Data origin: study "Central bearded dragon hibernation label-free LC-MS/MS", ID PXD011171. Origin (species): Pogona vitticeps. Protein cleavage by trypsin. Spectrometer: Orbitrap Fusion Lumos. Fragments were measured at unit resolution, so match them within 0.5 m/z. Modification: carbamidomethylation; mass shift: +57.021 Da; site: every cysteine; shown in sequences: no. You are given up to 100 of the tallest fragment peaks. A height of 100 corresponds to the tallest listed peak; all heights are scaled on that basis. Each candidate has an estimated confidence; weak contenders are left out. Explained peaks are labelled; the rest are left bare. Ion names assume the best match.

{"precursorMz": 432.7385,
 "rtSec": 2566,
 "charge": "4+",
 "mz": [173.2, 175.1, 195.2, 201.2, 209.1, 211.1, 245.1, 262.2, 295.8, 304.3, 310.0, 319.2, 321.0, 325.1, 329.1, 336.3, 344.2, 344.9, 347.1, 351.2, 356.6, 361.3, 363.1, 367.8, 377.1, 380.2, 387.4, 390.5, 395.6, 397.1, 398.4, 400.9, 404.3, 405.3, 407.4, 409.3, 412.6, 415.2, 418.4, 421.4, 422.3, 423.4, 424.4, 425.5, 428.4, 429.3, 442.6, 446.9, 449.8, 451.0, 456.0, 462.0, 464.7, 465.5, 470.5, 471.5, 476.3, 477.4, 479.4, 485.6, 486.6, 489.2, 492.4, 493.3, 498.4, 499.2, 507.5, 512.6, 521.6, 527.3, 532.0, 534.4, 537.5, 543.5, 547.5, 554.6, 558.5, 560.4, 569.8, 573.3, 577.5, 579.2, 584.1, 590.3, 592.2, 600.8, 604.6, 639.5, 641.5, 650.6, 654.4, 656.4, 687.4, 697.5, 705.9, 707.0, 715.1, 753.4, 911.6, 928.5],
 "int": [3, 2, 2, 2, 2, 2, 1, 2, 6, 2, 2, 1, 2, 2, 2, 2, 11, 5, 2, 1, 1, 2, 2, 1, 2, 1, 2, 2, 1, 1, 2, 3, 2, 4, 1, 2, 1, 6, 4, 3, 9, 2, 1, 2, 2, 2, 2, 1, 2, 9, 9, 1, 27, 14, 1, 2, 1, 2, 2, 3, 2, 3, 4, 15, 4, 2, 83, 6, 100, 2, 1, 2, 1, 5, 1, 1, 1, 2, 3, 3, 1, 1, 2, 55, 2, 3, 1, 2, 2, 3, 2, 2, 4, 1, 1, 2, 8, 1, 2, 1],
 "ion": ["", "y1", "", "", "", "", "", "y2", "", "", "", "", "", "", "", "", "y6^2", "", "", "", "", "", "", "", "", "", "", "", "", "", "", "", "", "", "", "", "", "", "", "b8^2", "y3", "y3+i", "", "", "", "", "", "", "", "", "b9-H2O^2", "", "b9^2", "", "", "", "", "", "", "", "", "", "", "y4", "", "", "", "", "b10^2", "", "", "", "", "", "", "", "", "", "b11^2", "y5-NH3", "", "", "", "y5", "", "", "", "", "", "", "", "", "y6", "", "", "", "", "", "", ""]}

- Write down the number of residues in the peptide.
  16 residues long.

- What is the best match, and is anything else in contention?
  TGRSIRGLSLPPACSR
Estimated probability: 99%

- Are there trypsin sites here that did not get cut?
  2 found, after R3 and R6.

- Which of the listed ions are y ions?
  y1, y2, y3, y4, y5 and y6.